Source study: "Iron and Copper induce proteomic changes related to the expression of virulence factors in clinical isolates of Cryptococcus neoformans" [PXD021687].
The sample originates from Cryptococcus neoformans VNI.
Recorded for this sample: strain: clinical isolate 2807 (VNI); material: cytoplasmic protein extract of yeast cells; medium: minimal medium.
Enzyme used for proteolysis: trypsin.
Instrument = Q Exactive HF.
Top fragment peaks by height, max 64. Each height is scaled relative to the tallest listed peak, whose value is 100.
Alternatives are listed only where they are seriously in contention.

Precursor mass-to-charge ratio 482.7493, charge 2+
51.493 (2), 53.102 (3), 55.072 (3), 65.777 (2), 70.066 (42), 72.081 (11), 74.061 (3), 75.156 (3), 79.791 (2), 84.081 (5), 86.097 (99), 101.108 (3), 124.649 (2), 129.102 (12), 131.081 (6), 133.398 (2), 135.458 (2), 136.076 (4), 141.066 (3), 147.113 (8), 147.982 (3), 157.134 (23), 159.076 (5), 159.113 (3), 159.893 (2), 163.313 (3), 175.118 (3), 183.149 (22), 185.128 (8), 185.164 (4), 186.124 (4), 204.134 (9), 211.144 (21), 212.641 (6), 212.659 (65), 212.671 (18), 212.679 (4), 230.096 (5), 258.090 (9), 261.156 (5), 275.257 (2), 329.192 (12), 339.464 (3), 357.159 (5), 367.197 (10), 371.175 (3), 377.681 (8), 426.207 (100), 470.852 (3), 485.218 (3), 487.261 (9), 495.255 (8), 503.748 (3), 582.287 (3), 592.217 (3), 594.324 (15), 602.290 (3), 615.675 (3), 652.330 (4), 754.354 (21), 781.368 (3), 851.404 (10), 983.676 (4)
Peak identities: 147.113 = y(1) +K; 204.134 = y(2) +G; 367.197 = y(3) +Y; 495.255 = y(4) +Q; 594.324 = y(5) +V; 754.354 = y(6) +C[+57.0215]; 377.681 = y(6)++; 851.404 = y(7) +P; 426.207 = y(7)++; 211.144 = b(2) +LP; 371.175 = b(3) +C[+57.0215]; 129.102 = y(1)-H2O; 186.124 = y(2)-H2O; 183.149 = a(2); 230.096 = int PC[+57.0215]-CO; 258.090 = int PC[+57.0215]; 357.159 = int PC[+57.0215]V; 485.218 = int PC[+57.0215]VQ; 70.066 = imm. P; 72.081 = imm. V; 84.081 = imm. K-NH3; 86.097 = imm. L/I; 101.108 = imm. K; 136.076 = imm. Y
Candidate sequences:
1. LPC[+57.0215]VQYGK (near certain, 99%)
Modified residues: carbamidomethylation on C3; Mass error: -0.8 ppm; Bond coverage: 7 of 7; Protein match: Argonaute (CNAG_04609, J9VW13); Location: 386-393; Precursor neutral mass: 963.484 Da